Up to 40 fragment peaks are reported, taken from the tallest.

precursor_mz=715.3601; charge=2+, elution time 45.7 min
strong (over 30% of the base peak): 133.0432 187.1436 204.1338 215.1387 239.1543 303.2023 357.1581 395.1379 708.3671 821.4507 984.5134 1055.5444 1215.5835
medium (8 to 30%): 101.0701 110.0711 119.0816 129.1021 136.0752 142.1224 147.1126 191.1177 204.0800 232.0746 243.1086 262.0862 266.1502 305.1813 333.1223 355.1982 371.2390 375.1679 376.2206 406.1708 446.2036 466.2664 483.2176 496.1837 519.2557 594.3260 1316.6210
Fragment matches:
| m/z | ion |
|---|---|
| 147.1126 | y1+ +K |
| 204.1338 | y2+ +G |
| 303.2023 | y3+ +V |
| 466.2664 | y4+ +Y |
| 594.3260 | y5+ +Q |
| 708.3671 | y6+ +N |
| 821.4507 | y7+ +L |
| 984.5134 | y8+ +Y |
| 1055.5444 | y9+ +A |
| 1215.5835 | y10+ +C[Carbamidomethyl] |
| 1316.6210 | y11+ +T |
| 215.1387 | b2+ +IT |
| 375.1679 | b3+ +C[Carbamidomethyl] |
| 446.2036 | b4+ +A |
| 129.1021 | y1-H2O+ |
| 357.1581 | b3-H2O+ |
| 187.1436 | a2+ |
| 204.0800 | C[Carbamidomethyl]A-CO internal |
| 232.0746 | C[Carbamidomethyl]A internal |
| 243.1086 | NQ internal |
| 262.0862 | TC[Carbamidomethyl] internal |
| 333.1223 | TC[Carbamidomethyl]A internal |
| 395.1379 | C[Carbamidomethyl]AY internal |
| 406.1708 | NQY internal |
| 496.1837 | TC[Carbamidomethyl]AY internal |
| 519.2557 | YLNQ internal |
| 101.0701 | Q immonium |
| 133.0432 | C(cam) immonium |
| 136.0752 | Y immonium |
Sequences that fit:
1. ITC[Carbamidomethyl]AYLNQYVGK, probability 0.99
Theoretical neutral mass: 1428.7071 Da
Intensity explained: 85%
Bond coverage: 11 of 11
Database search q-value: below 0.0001
Protein match: Replication factor A protein 3 (SMACR_07030, A0A8S8ZXG0)
Location: 10-21
Protein's organism: Sordaria macrospora
Order taken from the database: none

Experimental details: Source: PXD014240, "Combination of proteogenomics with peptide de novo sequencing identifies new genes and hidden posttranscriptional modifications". The sample material stems from Sordaria macrospora. The sample: strain: R19027 (wild type); genotype: wild type; genome: PRJNA391581; material: mycelium; time: 7 days; medium: BMM liquid medium; method: trypsin digestion, pH 8. Enzymatic digestion was performed using trypsin.